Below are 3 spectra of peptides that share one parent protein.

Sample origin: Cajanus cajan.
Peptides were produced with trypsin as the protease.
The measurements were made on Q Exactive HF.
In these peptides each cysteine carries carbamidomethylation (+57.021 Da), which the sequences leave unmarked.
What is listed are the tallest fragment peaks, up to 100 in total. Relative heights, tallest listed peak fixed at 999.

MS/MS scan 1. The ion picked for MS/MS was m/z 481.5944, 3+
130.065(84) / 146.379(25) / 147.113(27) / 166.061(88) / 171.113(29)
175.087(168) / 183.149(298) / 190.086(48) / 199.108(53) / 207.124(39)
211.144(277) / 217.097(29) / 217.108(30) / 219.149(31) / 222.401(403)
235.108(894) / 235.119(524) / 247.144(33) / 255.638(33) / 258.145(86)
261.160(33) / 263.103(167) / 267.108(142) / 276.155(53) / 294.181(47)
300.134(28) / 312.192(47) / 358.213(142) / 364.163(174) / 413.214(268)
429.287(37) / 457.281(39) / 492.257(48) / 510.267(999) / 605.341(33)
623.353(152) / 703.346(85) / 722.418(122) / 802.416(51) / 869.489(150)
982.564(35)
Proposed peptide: DFTPLFVIPHEK [99%]
Identified fragments: 147.113: y1, 171.113: internal-TP-CO, 183.149: internal-PL-CO, 199.108: internal-TP, 207.124: internal-PH-CO, 211.144: internal-PL, 219.149: internal-FV-CO, 235.108: a2, 235.119: internal-PH, 247.144: internal-FV, 255.638: y4²⁺, 258.145: y2-H2O, 261.160: internal-LF, 263.103: b2, 267.108: internal-HE, 276.155: y2, 294.181: internal-TPL-H2O, 312.192: internal-TPL, 358.213: internal-PLF, 364.163: internal-PHE, 413.214: y3, 457.281: internal-PLFV, 492.257: y4-H2O, 510.267: y4, 605.341: y5-H2O, 623.353: y5, 703.346: b6-H2O, 722.418: y6, 802.416: b7-H2O, 869.489: y7, 982.564: y8

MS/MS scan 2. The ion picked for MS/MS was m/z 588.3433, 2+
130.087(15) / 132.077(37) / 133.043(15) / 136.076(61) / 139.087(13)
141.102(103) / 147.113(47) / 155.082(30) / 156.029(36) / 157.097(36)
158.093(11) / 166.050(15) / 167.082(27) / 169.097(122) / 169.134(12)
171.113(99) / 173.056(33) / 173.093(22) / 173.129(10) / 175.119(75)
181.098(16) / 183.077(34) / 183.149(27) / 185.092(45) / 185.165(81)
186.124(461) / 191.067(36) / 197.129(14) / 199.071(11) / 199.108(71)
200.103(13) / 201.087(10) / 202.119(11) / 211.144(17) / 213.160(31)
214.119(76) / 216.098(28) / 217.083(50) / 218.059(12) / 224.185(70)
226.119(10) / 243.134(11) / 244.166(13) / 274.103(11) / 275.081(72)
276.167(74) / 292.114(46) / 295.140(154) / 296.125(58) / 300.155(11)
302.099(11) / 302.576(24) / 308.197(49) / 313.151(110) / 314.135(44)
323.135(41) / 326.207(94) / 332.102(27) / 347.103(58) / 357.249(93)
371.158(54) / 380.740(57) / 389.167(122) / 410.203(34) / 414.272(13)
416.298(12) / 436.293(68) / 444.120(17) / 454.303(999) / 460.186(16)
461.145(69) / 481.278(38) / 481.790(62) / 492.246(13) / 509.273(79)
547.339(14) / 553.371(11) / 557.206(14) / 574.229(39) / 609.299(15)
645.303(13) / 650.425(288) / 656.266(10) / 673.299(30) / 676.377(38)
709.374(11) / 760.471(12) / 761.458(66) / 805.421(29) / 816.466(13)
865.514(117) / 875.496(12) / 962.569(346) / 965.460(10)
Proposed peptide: NVPSQPVPPLK [99%]
Identified fragments: 130.087: y1-NH3, 147.113: y1, 157.097: internal-PS-CO, 167.082: internal-PS-H2O, 169.134: internal-VP-CO, 183.149: internal-PL-CO, 185.092: internal-PS, 186.124: a2, 197.129: internal-VP, 211.144: internal-PL, 214.119: b2, 216.098: internal-SQ, 226.119: internal-QP, 295.140: internal-PSQ-H2O, 308.197: internal-PPL, 313.151: internal-PSQ, 357.249: y3, 410.203: internal-PSQP, 436.293: y4-H2O, 454.303: y4, 481.790: y9²⁺, 509.273: internal-PSQPV, 553.371: y5, 650.425: y6, 761.458: y7-NH3, 865.514: y8, 962.569: y9

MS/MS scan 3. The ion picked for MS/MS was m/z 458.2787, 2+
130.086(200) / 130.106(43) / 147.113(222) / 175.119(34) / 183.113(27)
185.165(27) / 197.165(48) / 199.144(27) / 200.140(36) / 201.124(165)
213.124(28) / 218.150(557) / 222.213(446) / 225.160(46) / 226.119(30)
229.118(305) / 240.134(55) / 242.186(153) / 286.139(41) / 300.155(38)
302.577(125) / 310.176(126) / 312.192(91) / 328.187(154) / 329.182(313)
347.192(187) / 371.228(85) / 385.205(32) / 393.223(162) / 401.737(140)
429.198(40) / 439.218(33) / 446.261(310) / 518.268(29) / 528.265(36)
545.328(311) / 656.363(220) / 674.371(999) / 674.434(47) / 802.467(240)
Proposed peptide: LKEVVEAK [99%]
Identified fragments: 130.086: y1-NH3, 147.113: y1, 199.144: internal-VV, 200.140: y2-H2O, 201.124: y2-NH3, 218.150: y2, 225.160: b2-NH3, 229.118: internal-EV, 242.186: b2, 300.155: internal-VEA, 310.176: internal-EVV-H2O, 328.187: internal-EVV, 329.182: y3-H2O, 347.192: y3, 371.228: b3, 393.223: y7-NH3²⁺, 401.737: y7²⁺, 446.261: y4, 545.328: y5, 656.363: y6-H2O, 674.371: y6, 802.467: y7

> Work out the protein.
Photosynthetic NDH subunit of subcomplex B 1, chloroplastic (KK1_000062, A0A151SGN4).

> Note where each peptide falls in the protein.
NVPSQPVPPLK (276-286), LKEVVEAK (293-300), DFTPLFVIPHEK (349-360).

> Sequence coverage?
7% of the protein: 31 of 466 residues.